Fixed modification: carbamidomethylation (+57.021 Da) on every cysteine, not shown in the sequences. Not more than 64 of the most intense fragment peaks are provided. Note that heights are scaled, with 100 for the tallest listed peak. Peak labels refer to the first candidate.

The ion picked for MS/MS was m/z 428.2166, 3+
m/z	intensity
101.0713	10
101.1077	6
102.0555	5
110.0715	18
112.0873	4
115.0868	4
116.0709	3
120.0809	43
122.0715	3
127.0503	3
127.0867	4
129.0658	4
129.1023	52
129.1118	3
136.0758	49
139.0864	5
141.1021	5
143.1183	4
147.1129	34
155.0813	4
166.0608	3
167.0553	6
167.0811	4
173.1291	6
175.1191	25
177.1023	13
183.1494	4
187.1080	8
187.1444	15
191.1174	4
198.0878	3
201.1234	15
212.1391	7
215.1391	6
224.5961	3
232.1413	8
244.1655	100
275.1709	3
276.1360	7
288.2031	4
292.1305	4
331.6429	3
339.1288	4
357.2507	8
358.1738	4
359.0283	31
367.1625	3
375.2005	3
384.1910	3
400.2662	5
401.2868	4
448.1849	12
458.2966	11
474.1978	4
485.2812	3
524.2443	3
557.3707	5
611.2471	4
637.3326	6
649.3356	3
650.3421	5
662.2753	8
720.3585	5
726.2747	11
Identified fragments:
  147.1129 y1 +K
  244.1655 y2 +P
  357.2507 y3 +I
  458.2966 y4 +T
  557.3707 y5 +V
  276.1360 b2 +M[+15.9949]K
  167.0811 b3^2 +G
  448.1849 b4 +D
  224.5961 b4^2
  611.2471 b5 +Y
  726.2747 b6 +D
  129.1023 y1-18
  212.1391 b2-64
  662.2753 b6-64
  101.1077 immonium K
  136.0758 immonium Y
Candidates:
1. M[+15.9949]KGDYDVTIPK (prob. 0.99)
Modified residues: oxidation on M1
Precursor error: +0.4 ppm
Share of listed intensity explained: 49%
Cleavages seen: 9 of 10
Measured neutral mass: 1281.628 Da

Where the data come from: Sample origin: Canis lupus familiaris. Recorded for this sample: strain: adipose-derived mesenchymal stem cells; material: secretome (conditioned culture medium); health: healthy donor; medium: serum-free DMEM low glucose, 48 h; extract: TCA/deoxycholate protein precipitation, trypsin digest. Proteins were cut into peptides with trypsin. Note that the instrument was Q Exactive Plus.